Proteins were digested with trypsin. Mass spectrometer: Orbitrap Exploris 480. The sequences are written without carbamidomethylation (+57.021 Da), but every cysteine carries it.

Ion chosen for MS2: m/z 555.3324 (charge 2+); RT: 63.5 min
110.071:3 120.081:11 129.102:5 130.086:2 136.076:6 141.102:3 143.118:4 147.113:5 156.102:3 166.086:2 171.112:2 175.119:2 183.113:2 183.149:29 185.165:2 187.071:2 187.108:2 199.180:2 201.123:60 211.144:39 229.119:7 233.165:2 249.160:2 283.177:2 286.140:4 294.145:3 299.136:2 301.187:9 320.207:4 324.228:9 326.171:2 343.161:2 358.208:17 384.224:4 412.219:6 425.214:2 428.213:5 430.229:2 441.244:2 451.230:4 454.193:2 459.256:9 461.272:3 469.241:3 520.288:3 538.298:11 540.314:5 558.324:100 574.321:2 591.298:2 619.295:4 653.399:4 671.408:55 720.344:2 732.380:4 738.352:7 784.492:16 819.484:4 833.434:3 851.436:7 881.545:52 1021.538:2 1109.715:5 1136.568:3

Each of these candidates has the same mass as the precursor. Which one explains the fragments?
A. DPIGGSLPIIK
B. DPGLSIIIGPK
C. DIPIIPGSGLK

It is C, DIPIIPGSGLK. Matches among the b and y ions: 3 for A, 2 for B and 8 for C.

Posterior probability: 0.99
Labelled peaks:
129.102 y1-H2O
130.086 y1-NH3
143.118 internal-GL-CO
147.113 y1
171.112 internal-GL
183.149 internal-IP-CO
201.123 a2
211.144 internal-IP
229.119 b2
299.136 internal-PGSG
324.228 internal-IPI
326.171 b3
412.219 internal-PGSGL
461.272 y5
540.314 y6-H2O
558.324 y6
653.399 y7-H2O
671.408 y7
784.492 y8
881.545 y9